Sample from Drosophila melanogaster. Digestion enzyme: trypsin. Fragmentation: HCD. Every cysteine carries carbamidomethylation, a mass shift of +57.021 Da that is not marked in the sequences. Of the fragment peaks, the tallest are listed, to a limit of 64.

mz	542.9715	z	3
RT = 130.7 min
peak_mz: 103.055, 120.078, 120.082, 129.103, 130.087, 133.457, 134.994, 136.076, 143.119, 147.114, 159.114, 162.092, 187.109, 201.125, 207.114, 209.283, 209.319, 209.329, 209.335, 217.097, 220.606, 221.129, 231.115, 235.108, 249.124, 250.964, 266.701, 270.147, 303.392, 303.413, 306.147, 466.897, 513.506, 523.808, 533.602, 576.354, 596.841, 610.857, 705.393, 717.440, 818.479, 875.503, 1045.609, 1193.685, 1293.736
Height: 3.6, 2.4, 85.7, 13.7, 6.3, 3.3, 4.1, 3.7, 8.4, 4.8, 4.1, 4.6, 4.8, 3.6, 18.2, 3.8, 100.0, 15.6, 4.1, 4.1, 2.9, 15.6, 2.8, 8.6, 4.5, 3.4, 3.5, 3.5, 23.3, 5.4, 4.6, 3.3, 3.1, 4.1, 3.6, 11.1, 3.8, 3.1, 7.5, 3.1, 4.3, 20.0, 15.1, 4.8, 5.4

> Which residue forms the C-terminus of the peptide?
It is lysine (K).

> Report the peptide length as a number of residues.
Length: 15 residues.

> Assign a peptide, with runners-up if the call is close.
{"FSVTFGLGLEGPFKK": "99%"}

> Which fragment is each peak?
y1 = 147.114, y5 = 576.354, y6 = 705.393, y7 = 818.479, y8 = 875.503, y10 = 1045.609, y11++ = 596.841, y12 = 1293.736, b2 = 235.108, y1-H2O = 129.103, y1-NH3 = 130.087, b2-H2O = 217.097, a2 = 207.114, SV-CO internal = 159.114, SV internal = 187.109, VT internal = 201.125, TF-CO internal = 221.129, TF-H2O internal = 231.115, TF internal = 249.124, TFG internal = 306.147, imm(F) = 120.082

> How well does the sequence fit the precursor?
Referenced to the computed m/z of 542.9679, the error is +6.7 ppm.

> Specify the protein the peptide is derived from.
Serpin, putative (Spn43Ab, Q9U5W8), residues 291 to 305.

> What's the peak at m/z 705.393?
You are looking at y6 at m/z 705.393, which corresponds to the last 6 residues (EGPFKK), charge 1+.